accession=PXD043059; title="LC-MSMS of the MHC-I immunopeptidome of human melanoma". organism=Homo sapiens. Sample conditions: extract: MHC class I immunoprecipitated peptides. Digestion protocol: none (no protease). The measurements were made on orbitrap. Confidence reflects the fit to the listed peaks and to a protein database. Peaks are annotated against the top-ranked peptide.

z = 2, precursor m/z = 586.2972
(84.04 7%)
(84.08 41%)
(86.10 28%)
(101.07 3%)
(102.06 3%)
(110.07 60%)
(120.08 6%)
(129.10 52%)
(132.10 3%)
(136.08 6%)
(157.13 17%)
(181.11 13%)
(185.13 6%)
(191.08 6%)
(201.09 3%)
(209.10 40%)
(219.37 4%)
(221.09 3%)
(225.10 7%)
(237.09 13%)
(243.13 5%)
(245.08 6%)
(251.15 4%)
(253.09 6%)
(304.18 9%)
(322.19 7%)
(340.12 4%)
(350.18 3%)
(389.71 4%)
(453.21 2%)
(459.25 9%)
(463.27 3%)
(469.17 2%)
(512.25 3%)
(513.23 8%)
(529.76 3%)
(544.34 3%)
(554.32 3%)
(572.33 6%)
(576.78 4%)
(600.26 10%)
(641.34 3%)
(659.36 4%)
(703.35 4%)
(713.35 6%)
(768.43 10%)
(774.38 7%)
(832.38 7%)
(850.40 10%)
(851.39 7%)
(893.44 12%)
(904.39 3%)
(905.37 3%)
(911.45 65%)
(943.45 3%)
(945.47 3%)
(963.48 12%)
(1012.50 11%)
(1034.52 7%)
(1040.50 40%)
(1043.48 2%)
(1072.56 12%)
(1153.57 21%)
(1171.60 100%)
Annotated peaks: 84.04 = imm. E-H2O; 86.10 = imm. L/I; 102.06 = imm. E; 110.07 = imm. H; 132.10 = y1; 157.13 = int AL-CO; 181.11 = a2; 185.13 = int AL; 209.10 = b2; 225.10 = int SH; 243.13 = y2-H2O; 245.08 = int DE; 251.15 = int LH; 253.09 = int HD; 304.18 = b3-H2O; 322.19 = b3; 340.12 = int SHD; 389.71 = b7-H2O(2+); 453.21 = int ISHD; 459.25 = b4; 469.17 = int SHDE; 513.23 = y4; 544.34 = a5; 554.32 = b5-H2O; 572.33 = b5; 600.26 = y5; 641.34 = b6-H2O; 659.36 = b6; 713.35 = y6; 832.38 = y7-H2O; 850.40 = y7; 893.44 = b8-H2O; 911.45 = b8; 945.47 = y8-H2O; 963.48 = y8; 1012.50 = a9; 1034.52 = y9; 1040.50 = b9
Best candidate: HALHISHDEL
Probability correct: 99%
Modifications: none | Monoisotopic mass: 1170.5782 Da | Mass error: +1.4 ppm | Matched intensity: 58% | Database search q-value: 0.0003 | Protein's organism: Homo sapiens | Precursor neutral mass: 1170.580 Da